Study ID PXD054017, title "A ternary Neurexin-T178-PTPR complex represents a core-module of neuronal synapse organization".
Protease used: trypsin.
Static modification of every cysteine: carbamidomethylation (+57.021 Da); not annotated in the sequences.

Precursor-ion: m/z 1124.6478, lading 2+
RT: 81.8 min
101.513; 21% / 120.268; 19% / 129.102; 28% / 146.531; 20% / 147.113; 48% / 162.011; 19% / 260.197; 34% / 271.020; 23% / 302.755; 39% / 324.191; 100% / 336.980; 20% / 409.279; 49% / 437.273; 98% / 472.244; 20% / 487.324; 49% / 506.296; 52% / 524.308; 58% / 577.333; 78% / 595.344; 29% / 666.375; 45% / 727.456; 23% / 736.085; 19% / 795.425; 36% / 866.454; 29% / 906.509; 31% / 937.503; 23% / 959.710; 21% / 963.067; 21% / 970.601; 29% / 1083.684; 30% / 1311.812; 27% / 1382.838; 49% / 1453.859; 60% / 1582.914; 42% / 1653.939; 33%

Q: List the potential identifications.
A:
1. [-17.0265]-QVLLSAAEAAEVILRVDNIIK [firm]

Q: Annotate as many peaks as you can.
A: 147.113 -> y1 +K | 260.197 -> y2 +I | 487.324 -> y4 +NI | 970.601 -> y8 | 1083.684 -> y9 +I | 1311.812 -> y11 +EV | 1382.838 -> y12 +A | 1453.859 -> y13 +A | 1582.914 -> y14 +E | 1653.939 -> y15 +A | 906.509 -> y17++ +SA | 963.067 -> y18++ +L | 324.191 -> b3 +[-17.0265]-QVL | 437.273 -> b4 +L | 524.308 -> b5 +S | 595.344 -> b6 +A | 666.375 -> b7 +A | 795.425 -> b8 +E | 866.454 -> b9 +A | 937.503 -> b10 +A | 129.102 -> y1-H2O | 506.296 -> b5-H2O | 577.333 -> b6-H2O | 409.279 -> a4

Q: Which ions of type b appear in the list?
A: b3, b4, b5, b6, b7, b8, b9 and b10.